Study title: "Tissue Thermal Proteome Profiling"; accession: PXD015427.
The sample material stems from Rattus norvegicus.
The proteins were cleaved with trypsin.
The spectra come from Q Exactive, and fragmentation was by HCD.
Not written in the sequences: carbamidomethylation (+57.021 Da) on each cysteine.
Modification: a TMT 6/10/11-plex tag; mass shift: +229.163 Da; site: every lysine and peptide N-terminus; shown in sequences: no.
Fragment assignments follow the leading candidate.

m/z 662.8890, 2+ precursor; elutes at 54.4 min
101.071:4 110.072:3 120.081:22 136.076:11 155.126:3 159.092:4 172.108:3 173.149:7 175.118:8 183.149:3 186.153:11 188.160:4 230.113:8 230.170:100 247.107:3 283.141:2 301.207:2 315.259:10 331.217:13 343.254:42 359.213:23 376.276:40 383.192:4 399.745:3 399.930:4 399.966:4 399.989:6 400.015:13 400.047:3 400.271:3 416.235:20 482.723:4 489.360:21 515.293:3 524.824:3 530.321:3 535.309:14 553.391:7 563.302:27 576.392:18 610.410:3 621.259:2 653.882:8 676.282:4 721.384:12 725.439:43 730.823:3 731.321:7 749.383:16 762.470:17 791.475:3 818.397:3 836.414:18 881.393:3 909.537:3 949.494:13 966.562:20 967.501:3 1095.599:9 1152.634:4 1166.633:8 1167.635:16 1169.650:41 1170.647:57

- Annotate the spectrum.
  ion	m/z
whole tag	230.170
y(1)	376.276
b(3)	563.302
b(1)	359.213
F immonium	120.081
y(2)	489.360
b(2)	416.235
y(6)	966.562
y(3)	576.392
b(5)	836.414
y(4)	762.470
b(4)	749.383
a(3)	535.309
b(6)	949.494
a(1)	331.217
a(4)	721.384
prec-H2O^2+	653.882
W immonium	159.092
y(5)	909.537
b(5)-H2O	818.397

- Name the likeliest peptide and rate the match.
  EGFWSLK (prob. 99%)

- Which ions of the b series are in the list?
  b1, b2, b3, b4, b5 and b6.

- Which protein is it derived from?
  Snf2-related CREBBP activator protein (Srcap, A0A8I5ZYJ1), residues 116 to 122 (shared; other genes: 1).